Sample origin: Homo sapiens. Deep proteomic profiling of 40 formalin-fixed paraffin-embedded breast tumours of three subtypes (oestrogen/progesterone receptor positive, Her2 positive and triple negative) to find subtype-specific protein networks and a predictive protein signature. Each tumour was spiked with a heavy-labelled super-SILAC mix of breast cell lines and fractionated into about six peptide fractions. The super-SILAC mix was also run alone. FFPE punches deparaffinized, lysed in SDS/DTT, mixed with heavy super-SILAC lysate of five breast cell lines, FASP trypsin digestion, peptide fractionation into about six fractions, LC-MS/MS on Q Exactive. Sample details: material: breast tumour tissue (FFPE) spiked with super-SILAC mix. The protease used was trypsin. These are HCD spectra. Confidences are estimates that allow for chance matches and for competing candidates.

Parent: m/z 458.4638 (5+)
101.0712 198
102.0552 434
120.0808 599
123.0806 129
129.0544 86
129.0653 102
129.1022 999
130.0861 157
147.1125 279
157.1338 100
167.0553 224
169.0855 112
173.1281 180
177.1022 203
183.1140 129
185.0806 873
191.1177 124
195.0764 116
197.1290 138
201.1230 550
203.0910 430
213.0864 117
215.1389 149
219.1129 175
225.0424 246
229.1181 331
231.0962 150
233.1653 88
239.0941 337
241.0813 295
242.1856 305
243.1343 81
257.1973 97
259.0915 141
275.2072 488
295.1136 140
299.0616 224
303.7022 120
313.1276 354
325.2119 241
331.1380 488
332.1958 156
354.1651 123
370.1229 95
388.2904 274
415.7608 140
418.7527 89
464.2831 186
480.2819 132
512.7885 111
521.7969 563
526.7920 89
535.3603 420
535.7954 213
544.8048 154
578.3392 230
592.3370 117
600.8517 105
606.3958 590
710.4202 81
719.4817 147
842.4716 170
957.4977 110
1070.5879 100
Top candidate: LDLERKVESLQEEIAFLKK [0.99]
Mods: none | Precursor error: +1.7 ppm | Intensity explained: 46% | Protein match: Vimentin (VIM, P08670) | Location: 218-236 | Taxon: Homo sapiens | Measured neutral mass: 2287.283 Da
Assigned peaks: [(101.0712, "immonium Q"), (102.0552, "immonium E"), (120.0808, "immonium F"), (129.1022, "y1-H2O+"), (130.0861, "y1-NH3+"), (147.1125, "y1+"), (201.1230, "a2+"), (229.1181, "b2+"), (257.1973, "y2-H2O+"), (275.2072, "y2+"), (303.7022, "y5++"), (332.1958, "int(IAF)"), (388.2904, "y3+"), (415.7608, "y7-H2O++"), (418.7527, "b7-H2O++"), (480.2819, "y8-H2O++"), (526.7920, "b9-H2O++"), (535.3603, "y4+"), (535.7954, "b9++"), (544.8048, "y9-NH3++"), (592.3370, "b10++"), (600.8517, "y10-H2O++"), (606.3958, "y5+"), (719.4817, "y6+"), (1070.5879, "b9+")]